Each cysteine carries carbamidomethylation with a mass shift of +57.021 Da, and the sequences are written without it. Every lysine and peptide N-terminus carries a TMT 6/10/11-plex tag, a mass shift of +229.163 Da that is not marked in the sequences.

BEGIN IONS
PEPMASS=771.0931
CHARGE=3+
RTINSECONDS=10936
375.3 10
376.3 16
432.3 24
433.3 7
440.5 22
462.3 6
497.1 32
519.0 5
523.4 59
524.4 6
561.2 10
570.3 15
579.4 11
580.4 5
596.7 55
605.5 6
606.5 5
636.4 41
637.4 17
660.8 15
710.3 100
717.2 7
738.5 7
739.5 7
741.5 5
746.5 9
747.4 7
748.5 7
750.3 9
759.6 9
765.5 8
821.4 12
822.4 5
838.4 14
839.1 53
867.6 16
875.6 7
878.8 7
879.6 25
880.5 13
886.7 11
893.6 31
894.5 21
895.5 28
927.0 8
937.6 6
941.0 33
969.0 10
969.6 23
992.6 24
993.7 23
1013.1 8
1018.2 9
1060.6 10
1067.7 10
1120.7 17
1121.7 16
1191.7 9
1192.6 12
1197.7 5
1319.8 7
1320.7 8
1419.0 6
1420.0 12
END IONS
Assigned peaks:
375.3	y3
432.3	y4
433.3	y4 isotope
440.5	b7^2+
497.1	y9^2+ or b8^2+
570.3	b4
579.4	y5
580.4	y5 isotope
596.7	b10^2+ or y11^2+
636.4	y6
637.4	y6 isotope
660.8	b11^2+ or y12^2+
710.3	b12^2+
717.2	y13^2+
738.5	a6
765.5	y7
838.4	b14^2+
875.6	y8-H2O
879.6	b7
880.5	b7 isotope
893.6	y8
894.5	y8 isotope
941.0	b16^2+
969.0	b17^2+
992.6	b8 or y9
1120.7	b9 or y10
1191.7	y11 or b10
1419.0	b12
Best candidate: GPADPVLLQAQVQEGFGSLR
Confidence: secure, 99%
Mods: only the fixed ones; Precursor error: +1.7 ppm; Matched intensity: 56%; Cleavages seen: 8 of 19; Precursor neutral mass: 2310.257 Da; Order not fixed by the main ion series: G1-D4, P5-L7, L8-V12, S18-R20

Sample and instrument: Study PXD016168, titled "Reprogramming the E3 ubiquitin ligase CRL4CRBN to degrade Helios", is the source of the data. The biological material was derived from Homo sapiens. Recorded for this sample: run type: fraction series; strain: Jurkat; material: cells; health: T-cell acute lymphoblastic leukemia cell line; time: 4 hours; tmt channels: vehicle (DMSO) x3, ALV1 1 µM, ALV2 1 µM; fraction: 15. Digestion enzyme: trypsin. Peptides were fragmented with CID and the spectra were recorded on Orbitrap Fusion Lumos. Fragment m/z values are accurate only to about 0.5.